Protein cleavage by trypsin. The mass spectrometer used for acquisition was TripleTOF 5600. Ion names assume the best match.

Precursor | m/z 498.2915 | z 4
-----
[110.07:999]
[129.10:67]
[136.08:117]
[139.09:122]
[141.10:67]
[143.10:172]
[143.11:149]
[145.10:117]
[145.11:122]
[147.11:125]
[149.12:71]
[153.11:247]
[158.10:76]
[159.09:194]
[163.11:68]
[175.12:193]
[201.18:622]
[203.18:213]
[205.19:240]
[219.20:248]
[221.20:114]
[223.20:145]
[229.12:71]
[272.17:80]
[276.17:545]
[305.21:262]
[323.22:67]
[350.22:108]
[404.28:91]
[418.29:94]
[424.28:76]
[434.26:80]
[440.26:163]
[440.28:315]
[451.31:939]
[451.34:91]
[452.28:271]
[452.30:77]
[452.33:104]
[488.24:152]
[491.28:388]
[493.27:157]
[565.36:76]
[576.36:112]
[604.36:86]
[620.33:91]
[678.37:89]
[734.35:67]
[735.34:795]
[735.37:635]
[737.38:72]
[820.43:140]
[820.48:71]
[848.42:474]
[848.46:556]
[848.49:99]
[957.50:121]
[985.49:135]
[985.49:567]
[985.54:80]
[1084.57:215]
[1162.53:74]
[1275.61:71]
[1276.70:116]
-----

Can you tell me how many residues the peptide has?
12 amino acid residues.

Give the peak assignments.
y1 451.31
b1 491.28
b2 620.33
b3 735.37
b4 848.46
b5 985.49
b6 1084.57
b9^2+ 678.37
a5 957.50
imm(H) 110.07
imm(W) 159.09
cleaved tag 305.21

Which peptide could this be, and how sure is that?
(+304.21)-WEDIHVITGALK(+304.21), 99%

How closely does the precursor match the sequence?
Using the theoretical m/z of 498.2950, one obtains an error of -7.0 ppm.

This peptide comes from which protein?
Rho GTPase activating protein 12 (ARHGAP12, A0ABI7Z8C5), residues 757 to 768.

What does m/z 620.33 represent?
The ion b2 gives the peak at m/z 620.33; it corresponds to the first 2 residues (WE), charge 1+.

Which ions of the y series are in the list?
y1.